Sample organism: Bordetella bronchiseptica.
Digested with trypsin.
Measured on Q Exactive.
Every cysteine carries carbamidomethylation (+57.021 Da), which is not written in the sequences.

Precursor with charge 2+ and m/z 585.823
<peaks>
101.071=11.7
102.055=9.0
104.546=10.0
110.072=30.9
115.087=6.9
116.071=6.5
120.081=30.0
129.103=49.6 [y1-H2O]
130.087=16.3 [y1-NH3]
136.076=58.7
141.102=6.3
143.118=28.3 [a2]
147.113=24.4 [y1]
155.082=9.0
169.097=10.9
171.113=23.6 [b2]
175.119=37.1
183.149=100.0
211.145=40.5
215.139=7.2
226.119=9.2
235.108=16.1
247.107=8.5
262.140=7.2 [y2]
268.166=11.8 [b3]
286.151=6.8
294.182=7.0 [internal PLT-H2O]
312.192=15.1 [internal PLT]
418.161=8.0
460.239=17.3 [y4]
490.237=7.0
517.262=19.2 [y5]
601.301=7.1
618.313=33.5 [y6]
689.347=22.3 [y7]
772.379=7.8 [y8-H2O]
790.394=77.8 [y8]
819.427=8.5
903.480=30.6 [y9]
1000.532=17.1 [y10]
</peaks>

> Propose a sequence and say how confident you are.
VAPLTATGPTDK
Probability correct: 0.99
Other contenders: none in contention

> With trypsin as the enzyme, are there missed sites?
Missed cleavages: none.

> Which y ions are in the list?
y1, y2, y4, y5, y6, y7, y8, y9 and y10.

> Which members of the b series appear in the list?
b2 and b3.